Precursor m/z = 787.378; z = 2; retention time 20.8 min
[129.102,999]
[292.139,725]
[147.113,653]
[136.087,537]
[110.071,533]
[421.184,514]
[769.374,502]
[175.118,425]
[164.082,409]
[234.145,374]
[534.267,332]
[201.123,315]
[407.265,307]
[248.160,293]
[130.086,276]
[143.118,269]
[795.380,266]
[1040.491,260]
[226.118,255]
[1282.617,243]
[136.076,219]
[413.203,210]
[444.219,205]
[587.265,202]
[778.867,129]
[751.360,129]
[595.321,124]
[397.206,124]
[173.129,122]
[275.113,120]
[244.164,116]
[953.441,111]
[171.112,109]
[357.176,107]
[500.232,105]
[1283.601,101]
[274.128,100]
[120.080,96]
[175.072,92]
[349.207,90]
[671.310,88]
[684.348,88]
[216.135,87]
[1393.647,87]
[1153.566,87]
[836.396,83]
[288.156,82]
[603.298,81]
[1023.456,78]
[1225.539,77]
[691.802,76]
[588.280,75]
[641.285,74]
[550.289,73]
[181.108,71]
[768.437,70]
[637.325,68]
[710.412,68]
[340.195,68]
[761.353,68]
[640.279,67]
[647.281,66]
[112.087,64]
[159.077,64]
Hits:
1. (+26)-HQEISSAGTSSNTTK	probable, 90%
Mods: an acetaldehyde adduct on the N-terminus; Explained intensity: 62%; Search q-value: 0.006; Source protein: ARS-binding factor 1 (ABF1, P14164); Protein positions: 473-487; Measured neutral mass: 1572.741 Da; Order taken from the database: S6-A7, S11-N12
Identified fragments:
imm H 110.071
y1-H2O+ 129.102
y1-NH3+ 130.086
a1+ 136.087
y1+ 147.113
internal SA 159.077
b1+ 164.082
internal IS-CO 173.129
internal SS 175.072
internal IS 201.123
y2+ 248.160
b2-H2O+ 274.128
b2-NH3+ 275.113
internal ISS 288.156
b2+ 292.139
y3+ 349.207
b3+ 421.184
b4+ 534.267
y5+ 550.289
b5-H2O+ 603.298
y6+ 637.325
b7-H2O+ 761.353
precursor-NH3++ 778.867
y8+ 795.380
b8+ 836.396
y10+ 953.441
y11-NH3+ 1023.456
y11+ 1040.491
y12+ 1153.566
b12+ 1225.539
y13+ 1282.617
y14-NH3+ 1393.647

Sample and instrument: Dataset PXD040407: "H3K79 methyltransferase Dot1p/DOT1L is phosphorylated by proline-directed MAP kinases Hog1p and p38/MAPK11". Taxon: Saccharomyces cerevisiae. Experimental condition: material: purified Dot1p protein (gel band). enzyme=trypsin. Acquisition instrument: Q Exactive HF.